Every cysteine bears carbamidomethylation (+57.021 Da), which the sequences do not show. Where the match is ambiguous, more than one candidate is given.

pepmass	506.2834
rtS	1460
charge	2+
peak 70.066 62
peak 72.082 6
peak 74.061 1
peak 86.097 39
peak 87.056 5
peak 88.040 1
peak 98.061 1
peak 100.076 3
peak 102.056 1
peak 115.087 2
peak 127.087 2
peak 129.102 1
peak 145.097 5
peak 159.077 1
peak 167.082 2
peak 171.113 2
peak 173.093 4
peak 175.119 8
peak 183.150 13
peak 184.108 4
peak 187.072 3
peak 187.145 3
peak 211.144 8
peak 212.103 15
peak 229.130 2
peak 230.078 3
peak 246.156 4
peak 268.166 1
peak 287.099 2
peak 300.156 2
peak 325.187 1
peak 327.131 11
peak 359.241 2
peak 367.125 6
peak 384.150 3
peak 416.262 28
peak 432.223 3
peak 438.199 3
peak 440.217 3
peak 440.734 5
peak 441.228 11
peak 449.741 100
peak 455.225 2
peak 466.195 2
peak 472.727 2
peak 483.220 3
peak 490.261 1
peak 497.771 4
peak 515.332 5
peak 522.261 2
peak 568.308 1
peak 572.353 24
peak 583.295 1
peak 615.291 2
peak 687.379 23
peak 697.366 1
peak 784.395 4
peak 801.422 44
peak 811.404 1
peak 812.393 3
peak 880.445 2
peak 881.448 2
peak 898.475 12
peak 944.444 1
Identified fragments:
y1 175.12
y2 246.16
y3 359.24
y4 416.26
y5 515.33
y6 572.35
y7 687.38
y8 801.42
y9 898.48
y9^2 449.74
b2 211.14
b3 325.19
b4 440.22
y2-NH3 229.13
y8-NH3 784.40
y9-NH3 881.45
y9-H2O^2 440.73
y9-NH3^2 441.23
a2 183.15
parent-NH3^2 497.77
internal GL 171.11
internal PN-CO 184.11
internal PN 212.10
internal ND 230.08
internal NDG 287.10
internal PND 327.13
internal PNDG 384.15
internal PNDGV 483.22
immonium P 70.07
immonium V 72.08
immonium L/I 86.10
immonium N 87.06
immonium D 88.04
Peptide: LPNDGVGLAR [0.99]
Elemental formula: C43H74N14O14 | Theoretical neutral mass: 1010.5509 Da | Mass error: +1.3 ppm | Protein: Phosphoenolpyruvate synthase (ppsA, A0A6L9JID2) | Position in protein: 503-512 | Measured neutral mass: 1010.552 Da

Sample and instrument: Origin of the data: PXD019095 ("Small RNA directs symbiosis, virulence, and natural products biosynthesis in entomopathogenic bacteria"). Sample source (organism): Photorhabdus laumondii. Protease: trypsin. MS/MS acquired on Q Exactive.